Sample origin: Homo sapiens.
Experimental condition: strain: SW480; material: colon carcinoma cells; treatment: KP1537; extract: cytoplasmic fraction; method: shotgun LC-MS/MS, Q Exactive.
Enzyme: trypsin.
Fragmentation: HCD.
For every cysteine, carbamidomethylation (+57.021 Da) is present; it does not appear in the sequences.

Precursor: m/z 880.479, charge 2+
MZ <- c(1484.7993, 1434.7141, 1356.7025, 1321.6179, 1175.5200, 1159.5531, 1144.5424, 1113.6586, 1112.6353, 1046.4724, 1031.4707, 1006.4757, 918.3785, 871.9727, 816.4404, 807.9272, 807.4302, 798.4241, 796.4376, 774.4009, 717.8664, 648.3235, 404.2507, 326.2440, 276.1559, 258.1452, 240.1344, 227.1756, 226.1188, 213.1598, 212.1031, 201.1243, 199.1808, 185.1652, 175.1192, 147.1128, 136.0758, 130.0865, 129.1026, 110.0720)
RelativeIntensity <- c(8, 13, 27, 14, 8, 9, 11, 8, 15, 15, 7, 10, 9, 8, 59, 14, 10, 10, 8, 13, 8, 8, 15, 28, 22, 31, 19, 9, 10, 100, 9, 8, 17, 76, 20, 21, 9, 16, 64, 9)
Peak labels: 147.1128 (y1 +K), 276.1559 (y2 +E), 404.2507 (y3 +K), 648.3235 (y5 +ED), 1006.4757 (y8 +RSD), 1321.6179 (y11 +SLD), 1434.7141 (y12 +L), 717.8664 (y12(2+)), 774.4009 (y13(2+) +I), 213.1598 (b2 +VI), 326.2440 (b3 +I), 1112.6353 (b10), 1356.7025 (b12 +ED), 1484.7993 (b13 +K), 807.4302 (b14(2+) +E), 129.1026 (y1-18), 130.0865 (y1-17), 258.1452 (y2-18), 798.4241 (b14-18(2+)), 185.1652 (a2), 871.9727 (precursor-17(2+)), 199.1808 (int(II-28)), 201.1243 (int(LS)), 227.1756 (int(II)), 807.9272 (b14(2+)+i)
Interpretation: VIILSLDRSDEDKEK - confident
Calculated monoisotopic mass: 1758.9363 Da | Matched intensity: 73% | Bonds covered: 8 of 14 | Source protein: Eukaryotic translation initiation factor 4 gamma 2 (EIF4G2, P78344) | Species: Homo sapiens | Neutral mass: 1758.943 Da | Order not fixed by the main ion series: V1-I2, S5-D7, R8-D10, E11-D12